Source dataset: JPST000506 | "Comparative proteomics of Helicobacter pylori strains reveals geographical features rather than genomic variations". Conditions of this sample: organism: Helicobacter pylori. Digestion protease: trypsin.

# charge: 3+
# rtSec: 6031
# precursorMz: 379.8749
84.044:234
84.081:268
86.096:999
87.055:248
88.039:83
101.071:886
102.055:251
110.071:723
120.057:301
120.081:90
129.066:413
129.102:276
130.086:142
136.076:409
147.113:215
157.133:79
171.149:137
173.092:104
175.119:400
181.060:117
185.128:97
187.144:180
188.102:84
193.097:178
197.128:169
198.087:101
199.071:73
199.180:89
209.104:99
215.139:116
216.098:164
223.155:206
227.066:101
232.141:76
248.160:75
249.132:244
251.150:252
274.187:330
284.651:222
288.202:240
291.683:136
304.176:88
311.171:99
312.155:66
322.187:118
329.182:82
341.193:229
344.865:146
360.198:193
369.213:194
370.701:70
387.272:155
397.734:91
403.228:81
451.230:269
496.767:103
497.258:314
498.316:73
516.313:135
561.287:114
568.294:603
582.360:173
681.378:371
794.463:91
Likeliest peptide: GANTLIAHQGR
Match confidence: 0.99
Mods: none
Molecular formula: C47H80N18O15
Explained intensity: 58%
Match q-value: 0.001
Protein match: Bifunctional NAD(P)H-hydrate repair enzyme Nnr (nnr, Q9ZJM4)
Residues: 384-394
Measured neutral mass: 1136.603 Da
Annotation: imm Q-NH3 84.044 | imm L/I 86.096 | imm N 87.055 | a2 101.071 | imm H 110.071 | b2 129.066 | internal IA-CO 157.133 | y1 175.119 | internal IA 185.128 | internal TL-CO 187.144 | internal NT-CO 188.102 | internal TL-H2O 197.128 | internal NT-H2O 198.087 | internal AH 209.104 | internal TL 215.139 | internal NT 216.098 | y2 232.141 | y4^2 249.132 | y5^2 284.651 | internal NTL-H2O 311.171 | internal IAH 322.187 | internal NTL 329.182 | y6^2 341.193 | y3 360.198 | y7^2 397.734 | y9-NH3^2 496.767 | y4 497.258 | y5 568.294 | y6 681.378 | y7 794.463